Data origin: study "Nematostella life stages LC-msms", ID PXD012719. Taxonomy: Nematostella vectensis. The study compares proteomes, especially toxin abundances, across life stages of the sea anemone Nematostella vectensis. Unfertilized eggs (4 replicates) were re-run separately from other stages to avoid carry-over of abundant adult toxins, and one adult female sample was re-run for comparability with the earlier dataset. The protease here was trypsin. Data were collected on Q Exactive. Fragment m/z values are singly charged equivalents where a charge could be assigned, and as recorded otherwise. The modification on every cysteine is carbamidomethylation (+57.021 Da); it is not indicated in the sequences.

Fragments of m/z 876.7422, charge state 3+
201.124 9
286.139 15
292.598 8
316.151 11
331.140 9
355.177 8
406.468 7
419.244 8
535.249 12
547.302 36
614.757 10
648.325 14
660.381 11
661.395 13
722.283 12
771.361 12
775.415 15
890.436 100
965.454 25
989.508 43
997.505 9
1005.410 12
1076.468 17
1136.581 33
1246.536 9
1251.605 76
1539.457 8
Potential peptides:
1. ITTCMDPWATSIDFVDDLGAIMR - 99%
Theoretical neutral mass: 2627.2070 Da
Mass error: -0.8 ppm
Cleavages seen: 11 of 22
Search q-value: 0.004
Neutral mass: 2627.205 Da
Termini: one end was not made by the enzyme
Residues the ladder does not order: I1-D6, P7-W8, T10-I12, G19-A20, I21-R23
Marked peaks:
201.124	int. SI
286.139	int. DLG
316.151	int. SID
355.177	int. PWA
419.244	y3
547.302	y5
660.381	y6
722.283	b6
775.415	y7
890.436	y8
989.508	y9
1005.410	b8
1076.468	b9
1136.581	y10
1246.536	b11-H2O
1251.605	y11